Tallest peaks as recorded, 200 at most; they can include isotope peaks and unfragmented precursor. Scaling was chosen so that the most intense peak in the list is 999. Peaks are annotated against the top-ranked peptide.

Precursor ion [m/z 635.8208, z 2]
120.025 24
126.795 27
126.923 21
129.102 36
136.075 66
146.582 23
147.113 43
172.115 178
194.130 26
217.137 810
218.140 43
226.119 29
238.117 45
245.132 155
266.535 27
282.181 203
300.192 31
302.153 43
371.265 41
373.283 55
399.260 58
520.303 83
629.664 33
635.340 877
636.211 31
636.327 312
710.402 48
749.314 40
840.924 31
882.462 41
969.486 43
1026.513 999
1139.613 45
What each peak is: 147.113 y1 +K, 373.283 y3 +II, 710.402 y6 +SSY, 882.462 y8 +GD, 969.486 y9 +S, 1026.513 y10 +G, 1139.613 y11 +L, 245.132 b2 +ML, 302.153 b3 +G, 129.102 y1-H2O, 217.137 a2, 136.075 imm. Y, 218.140 a2 M+1
Shortlist:
1) MLGSGDSSYIIK - very high
PTMs: none
Formula: C55H91N13O19S
Precursor error: -0.3 ppm
Explained intensity: 53%
Bond coverage: 7 of 11
Observed mass: 1269.627 Da

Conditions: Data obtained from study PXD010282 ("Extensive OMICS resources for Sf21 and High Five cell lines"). The study's record names Spodoptera frugiperda and Trichoplusia ni. Protease used: trypsin. Peaks come from MaxQuant's processed lists, in which most multiply charged fragments are given as 1+.